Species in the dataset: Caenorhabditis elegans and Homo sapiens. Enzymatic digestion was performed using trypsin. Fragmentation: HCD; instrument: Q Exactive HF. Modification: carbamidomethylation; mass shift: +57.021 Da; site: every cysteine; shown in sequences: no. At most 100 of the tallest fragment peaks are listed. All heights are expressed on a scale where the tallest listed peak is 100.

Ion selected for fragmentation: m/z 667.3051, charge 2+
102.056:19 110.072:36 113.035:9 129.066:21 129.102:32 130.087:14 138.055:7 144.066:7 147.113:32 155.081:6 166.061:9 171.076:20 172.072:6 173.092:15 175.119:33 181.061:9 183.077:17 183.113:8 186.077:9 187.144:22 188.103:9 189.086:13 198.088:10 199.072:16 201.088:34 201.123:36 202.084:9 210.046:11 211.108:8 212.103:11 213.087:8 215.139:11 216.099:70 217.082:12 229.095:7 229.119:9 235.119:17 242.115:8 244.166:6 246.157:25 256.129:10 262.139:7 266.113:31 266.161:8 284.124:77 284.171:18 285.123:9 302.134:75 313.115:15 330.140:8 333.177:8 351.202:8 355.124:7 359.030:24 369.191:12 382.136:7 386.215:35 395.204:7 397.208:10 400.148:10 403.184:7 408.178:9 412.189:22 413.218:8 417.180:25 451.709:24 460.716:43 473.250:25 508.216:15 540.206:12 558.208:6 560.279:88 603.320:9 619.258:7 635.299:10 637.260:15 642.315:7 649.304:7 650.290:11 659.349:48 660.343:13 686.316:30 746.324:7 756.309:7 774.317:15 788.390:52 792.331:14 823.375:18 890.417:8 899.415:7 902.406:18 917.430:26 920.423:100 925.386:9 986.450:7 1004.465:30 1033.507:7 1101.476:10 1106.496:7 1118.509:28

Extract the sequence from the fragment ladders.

The precursor at m/z 667.3051 with charge 2+ has a neutral mass of 1332.596 Da.

The y-ion series, read from the C-terminus, with a start of 19.018 (water plus a proton):
y1 175.119: +156.101 = R
y3 386.215: +211.096 = possibly N + P
y4 473.250: +87.035 = S
y5 560.279: +87.029 = S
y6 659.349: +99.070 = V
y7 788.390: +129.041 = E
y8 917.430: +129.040 = E
y9 1004.465: +87.035 = S
y10 1118.509: +114.044 = N
The whole peptide (MH+) lies 215.09 above the last y ion, matching possibly N + T, or Q + S

b ladder from the N-terminus, baseline proton = 1.007:
b2 216.099: +215.092 = possibly N + T, or Q + S
b3 330.140: +114.041 = N
b4 417.180: +87.040 = S
b(n) 774.317: +357.137 = a gap, not read here

Result: {215.092}NSEEVSS{211.096}R, incomplete where a mass is shown.

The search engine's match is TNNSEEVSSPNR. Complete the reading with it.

Gap 215.092 -> TN (215.091)
Gap 211.096 -> PN (211.096)
Total: 1332.591 Da calculated, 1332.596 Da from the precursor.

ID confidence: confident
Matched peaks: 175.119 is y1 +R; 386.215 is y3 +PN; 473.250 is y4 +S; 560.279 is y5 +S; 659.349 is y6 +V; 788.390 is y7 +E; 917.430 is y8 +E; 1004.465 is y9 +S; 1118.509 is y10 +N; 216.099 is b2 +TN; 330.140 is b3 +N; 417.180 is b4 +S; 774.317 is b7 +EEV; 369.191 is y3-NH3; 642.315 is y6-NH3; 899.415 is y8-H2O; 986.450 is y9-H2O; 1101.476 is y10-NH3; 198.088 is b2-H2O; 199.072 is b2-NH3; 313.115 is b3-NH3; 400.148 is b4-NH3; 756.309 is b7-H2O; 188.103 is a2; 403.184 is internal EVSS; 102.056 is imm(E)
Further peaks fit a co-eluting peptide: EATIPHGTDEHK/2 at m/z 667.82, with 147.113 is y1; 201.088 is b2; 284.171 is y2; 302.134 is b3; 823.375 is y7; 920.423 is y8; 1033.507 is y9